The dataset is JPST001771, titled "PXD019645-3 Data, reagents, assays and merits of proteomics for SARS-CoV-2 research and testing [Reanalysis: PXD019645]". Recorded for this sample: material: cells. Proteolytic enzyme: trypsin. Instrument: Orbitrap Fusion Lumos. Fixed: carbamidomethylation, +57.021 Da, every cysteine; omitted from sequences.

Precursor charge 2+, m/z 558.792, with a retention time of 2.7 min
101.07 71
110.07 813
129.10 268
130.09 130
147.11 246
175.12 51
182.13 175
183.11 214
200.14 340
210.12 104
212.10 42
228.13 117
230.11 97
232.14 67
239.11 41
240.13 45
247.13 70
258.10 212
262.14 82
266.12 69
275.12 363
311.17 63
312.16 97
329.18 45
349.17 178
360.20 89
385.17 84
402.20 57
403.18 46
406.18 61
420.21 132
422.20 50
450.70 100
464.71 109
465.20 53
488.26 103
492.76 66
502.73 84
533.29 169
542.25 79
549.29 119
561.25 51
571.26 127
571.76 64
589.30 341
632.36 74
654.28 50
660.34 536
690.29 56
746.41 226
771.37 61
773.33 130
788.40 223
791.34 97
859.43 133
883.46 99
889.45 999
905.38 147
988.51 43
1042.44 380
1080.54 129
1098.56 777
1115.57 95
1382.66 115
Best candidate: QVTQATQQGR
Confidence: confident
Mods: none
Share of listed intensity explained: 33%
Cleavages seen: 9 of 9
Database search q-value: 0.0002
Marked peaks:
- y8, 889.45
- y6, 660.34
- y5, 589.30
- a2, 200.14
- y7, 788.40
- b2, 228.13
- b2-H2O, 210.12
- y4, 488.26
- b3-NH3, 312.16
- y3, 360.20
- a1, 101.07
- y2, 232.14
- b3-H2O, 311.17
- y7-NH3, 771.37
- internal-TQAT, 402.20
- y1, 175.12
- b3, 329.18
- y9, 988.51